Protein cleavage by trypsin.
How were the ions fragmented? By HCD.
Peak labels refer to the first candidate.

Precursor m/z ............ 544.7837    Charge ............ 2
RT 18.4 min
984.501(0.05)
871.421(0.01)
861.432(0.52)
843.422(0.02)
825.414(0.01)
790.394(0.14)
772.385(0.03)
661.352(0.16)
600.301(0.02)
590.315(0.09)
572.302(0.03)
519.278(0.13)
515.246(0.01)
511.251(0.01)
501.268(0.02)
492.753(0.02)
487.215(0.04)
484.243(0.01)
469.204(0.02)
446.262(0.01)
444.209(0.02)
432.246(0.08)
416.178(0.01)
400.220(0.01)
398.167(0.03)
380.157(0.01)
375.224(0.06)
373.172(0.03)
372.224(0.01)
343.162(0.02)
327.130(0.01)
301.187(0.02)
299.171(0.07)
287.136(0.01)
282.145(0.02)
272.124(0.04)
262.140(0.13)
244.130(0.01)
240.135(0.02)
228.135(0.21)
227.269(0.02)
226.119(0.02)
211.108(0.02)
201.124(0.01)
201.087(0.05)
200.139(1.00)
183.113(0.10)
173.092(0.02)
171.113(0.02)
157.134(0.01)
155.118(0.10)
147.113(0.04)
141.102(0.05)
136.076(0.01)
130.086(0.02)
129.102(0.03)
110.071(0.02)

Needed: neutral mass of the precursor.
From (m/z − 1.00728) × 2 we get 1087.553 Da.

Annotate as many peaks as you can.
147.113 [y1 +K], 262.140 [y2 +D], 375.224 [y3 +I], 432.246 [y4 +G], 519.278 [y5 +S], 590.315 [y6 +A], 661.352 [y7 +A], 790.394 [y8 +E], 861.432 [y9 +A], 228.135 [b2 +NI], 299.171 [b3 +A], 129.102 [y1-18], 130.086 [y1-17], 244.130 [y2-18], 501.268 [y5-18], 572.302 [y6-18], 772.385 [y8-18], 843.422 [y9-18], 211.108 [b2-17], 282.145 [b3-17], 200.139 [a2], 171.113 [int(GI)], 173.092 [int(AE-28)], 201.087 [int(AE)], 272.124 [int(AEA)], 287.136 [int(AASG)], 343.162 [int(AEAA)], 373.172 [int(SGID)]

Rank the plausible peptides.
NIAEAASGIDK (confidence 0.99)

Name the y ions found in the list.
y1, y2, y3, y4, y5, y6, y7, y8 and y9.